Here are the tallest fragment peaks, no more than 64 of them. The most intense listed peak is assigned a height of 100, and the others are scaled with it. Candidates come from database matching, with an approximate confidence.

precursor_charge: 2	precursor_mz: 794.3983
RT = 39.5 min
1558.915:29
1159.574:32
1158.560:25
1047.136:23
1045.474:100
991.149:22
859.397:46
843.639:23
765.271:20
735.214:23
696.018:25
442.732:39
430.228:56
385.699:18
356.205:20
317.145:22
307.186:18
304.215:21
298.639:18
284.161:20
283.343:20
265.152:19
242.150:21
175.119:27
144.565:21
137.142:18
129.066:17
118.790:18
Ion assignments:
175.119: y1
859.397: y8
1045.474: y9
1158.560: y10
317.145: b3
430.228: b4
Candidate peptides:
* TSQLIWTSSSNAHR - probable
Modifications: none; Calculated monoisotopic mass: 1586.7801 Da; Matched intensity: 36%; Backbone bonds with an ion: 5 of 13; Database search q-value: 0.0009; Taxon: Dicentrarchus labrax; Measured neutral mass: 1586.782 Da; Stretches of unproven order: T1-Q3, T7-H13

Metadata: The biological source of the sample is Dicentrarchus labrax. Experimental condition: material: liver; time: 85 days of feeding. Enzymatic digestion was performed using trypsin. Mass spectrometer used: Q Exactive.